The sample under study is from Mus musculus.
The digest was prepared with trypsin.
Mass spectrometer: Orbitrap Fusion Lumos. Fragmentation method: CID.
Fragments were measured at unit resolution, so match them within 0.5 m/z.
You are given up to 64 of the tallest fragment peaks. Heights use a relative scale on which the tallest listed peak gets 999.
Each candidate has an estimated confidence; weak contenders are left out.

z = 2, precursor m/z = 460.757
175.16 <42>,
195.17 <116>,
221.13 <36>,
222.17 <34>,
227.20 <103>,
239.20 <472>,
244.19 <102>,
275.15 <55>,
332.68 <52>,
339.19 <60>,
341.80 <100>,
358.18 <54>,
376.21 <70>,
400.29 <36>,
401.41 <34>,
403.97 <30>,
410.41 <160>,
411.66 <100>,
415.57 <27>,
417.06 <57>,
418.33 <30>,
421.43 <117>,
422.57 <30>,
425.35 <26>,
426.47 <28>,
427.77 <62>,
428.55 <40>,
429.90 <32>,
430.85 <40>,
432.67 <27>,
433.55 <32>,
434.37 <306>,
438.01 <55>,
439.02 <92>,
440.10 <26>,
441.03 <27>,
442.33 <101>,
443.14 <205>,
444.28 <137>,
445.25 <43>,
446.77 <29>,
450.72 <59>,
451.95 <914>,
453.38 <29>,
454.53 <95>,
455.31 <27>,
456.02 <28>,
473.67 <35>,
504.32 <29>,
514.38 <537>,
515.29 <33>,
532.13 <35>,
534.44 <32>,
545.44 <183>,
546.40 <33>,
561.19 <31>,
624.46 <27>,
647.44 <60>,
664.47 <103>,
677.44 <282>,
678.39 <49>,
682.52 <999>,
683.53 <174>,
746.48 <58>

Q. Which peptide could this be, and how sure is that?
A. THHTGVIR (secure)

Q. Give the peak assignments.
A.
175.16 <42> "y1",
195.17 <116> "?",
221.13 <36> "b2-H2O",
222.17 <34> "?",
227.20 <103> "?",
239.20 <472> "b2",
244.19 <102> "?",
275.15 <55> "?",
332.68 <52> "?",
339.19 <60> "?",
341.80 <100> "y6++",
358.18 <54> "b3-H2O",
376.21 <70> "b3",
400.29 <36> "?",
401.41 <34> "?",
403.97 <30> "?",
410.41 <160> "y7++",
411.66 <100> "?",
415.57 <27> "?",
417.06 <57> "?",
418.33 <30> "?",
421.43 <117> "?",
422.57 <30> "?",
425.35 <26> "?",
426.47 <28> "?",
427.77 <62> "?",
428.55 <40> "?",
429.90 <32> "?",
430.85 <40> "?",
432.67 <27> "?",
433.55 <32> "?",
434.37 <306> "?",
438.01 <55> "?",
439.02 <92> "?",
440.10 <26> "?",
441.03 <27> "?",
442.33 <101> "?",
443.14 <205> "?",
444.28 <137> "?",
445.25 <43> "?",
446.77 <29> "?",
450.72 <59> "?",
451.95 <914> "precursor-H2O++",
453.38 <29> "?",
454.53 <95> "?",
455.31 <27> "?",
456.02 <28> "?",
473.67 <35> "?",
504.32 <29> "?",
514.38 <537> "?",
515.29 <33> "?",
532.13 <35> "?",
534.44 <32> "b5",
545.44 <183> "y5",
546.40 <33> "y5 isotope",
561.19 <31> "?",
624.46 <27> "?",
647.44 <60> "?",
664.47 <103> "y6-H2O",
677.44 <282> "?",
678.39 <49> "?",
682.52 <999> "y6",
683.53 <174> "y6 isotope",
746.48 <58> "b7"

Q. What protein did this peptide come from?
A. Iron-sulfur cluster assembly factor IBA57, mitochondrial (Iba57, Q8CAK1), residues 270 to 277.

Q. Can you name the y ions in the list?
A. y1, y5, y6 and y7.